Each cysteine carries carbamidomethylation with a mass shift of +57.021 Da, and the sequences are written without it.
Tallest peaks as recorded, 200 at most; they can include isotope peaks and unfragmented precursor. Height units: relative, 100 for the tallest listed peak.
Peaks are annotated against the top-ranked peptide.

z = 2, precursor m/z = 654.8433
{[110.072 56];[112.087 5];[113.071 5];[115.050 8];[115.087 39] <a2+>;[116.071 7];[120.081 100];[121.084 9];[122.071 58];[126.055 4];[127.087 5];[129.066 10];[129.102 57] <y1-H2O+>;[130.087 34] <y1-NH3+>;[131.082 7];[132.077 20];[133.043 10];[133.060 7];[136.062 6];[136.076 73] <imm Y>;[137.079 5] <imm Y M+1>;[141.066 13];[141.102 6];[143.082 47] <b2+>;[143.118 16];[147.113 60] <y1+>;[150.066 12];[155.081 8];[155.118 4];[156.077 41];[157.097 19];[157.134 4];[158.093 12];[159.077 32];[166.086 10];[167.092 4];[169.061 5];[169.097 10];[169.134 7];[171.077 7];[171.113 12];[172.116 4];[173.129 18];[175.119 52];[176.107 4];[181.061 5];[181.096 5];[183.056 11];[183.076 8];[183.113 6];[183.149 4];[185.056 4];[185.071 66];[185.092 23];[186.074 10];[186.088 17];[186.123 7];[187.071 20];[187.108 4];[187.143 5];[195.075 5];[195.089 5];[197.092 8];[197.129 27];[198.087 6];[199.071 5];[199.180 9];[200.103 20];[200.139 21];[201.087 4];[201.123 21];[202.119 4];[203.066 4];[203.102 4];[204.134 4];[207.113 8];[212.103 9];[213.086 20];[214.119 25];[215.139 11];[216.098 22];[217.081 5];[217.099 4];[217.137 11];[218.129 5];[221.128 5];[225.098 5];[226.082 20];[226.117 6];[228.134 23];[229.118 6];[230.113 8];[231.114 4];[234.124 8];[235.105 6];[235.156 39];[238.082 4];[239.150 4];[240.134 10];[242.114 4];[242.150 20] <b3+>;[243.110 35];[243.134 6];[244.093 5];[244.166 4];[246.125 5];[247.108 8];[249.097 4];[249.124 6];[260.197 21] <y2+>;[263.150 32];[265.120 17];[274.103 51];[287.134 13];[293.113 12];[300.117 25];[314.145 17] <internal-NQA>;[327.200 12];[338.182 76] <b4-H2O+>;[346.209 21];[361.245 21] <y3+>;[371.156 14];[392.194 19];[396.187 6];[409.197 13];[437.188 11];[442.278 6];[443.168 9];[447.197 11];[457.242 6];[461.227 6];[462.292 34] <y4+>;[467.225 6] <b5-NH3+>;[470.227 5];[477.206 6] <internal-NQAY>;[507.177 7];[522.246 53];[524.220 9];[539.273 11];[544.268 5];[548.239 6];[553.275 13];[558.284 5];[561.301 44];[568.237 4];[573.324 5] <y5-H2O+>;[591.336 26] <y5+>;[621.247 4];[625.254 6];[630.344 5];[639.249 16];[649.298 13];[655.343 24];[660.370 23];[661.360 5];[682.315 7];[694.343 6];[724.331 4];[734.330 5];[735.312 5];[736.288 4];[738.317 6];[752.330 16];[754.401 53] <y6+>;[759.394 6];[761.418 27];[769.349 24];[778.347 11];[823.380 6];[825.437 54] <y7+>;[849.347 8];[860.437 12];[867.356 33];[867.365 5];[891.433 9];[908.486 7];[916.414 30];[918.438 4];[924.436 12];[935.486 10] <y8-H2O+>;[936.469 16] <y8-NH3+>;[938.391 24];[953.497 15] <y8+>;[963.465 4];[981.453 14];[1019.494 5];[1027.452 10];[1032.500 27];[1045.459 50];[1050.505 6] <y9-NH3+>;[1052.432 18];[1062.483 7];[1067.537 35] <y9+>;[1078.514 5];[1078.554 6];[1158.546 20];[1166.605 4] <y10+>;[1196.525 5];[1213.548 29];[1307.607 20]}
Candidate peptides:
1) AAVNQAYETTLK 0.99
Modifications: none | Molecular formula: C57H93N15O20 | Theoretical neutral mass: 1307.6721 Da | Precursor mass error: -0.1 ppm | Observed mass: 1307.672 Da

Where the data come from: The study covers Spodoptera frugiperda and Trichoplusia ni. Recorded for this sample: strain: Sf21; material: cells; extract: tryptic peptides, high pH reversed-phase prefractionated; method: MaxQuant Andromeda peak list, HCD FTMS. The protease here was trypsin. Fragment peaks have been charge-reduced to 1+ wherever their charge could be determined.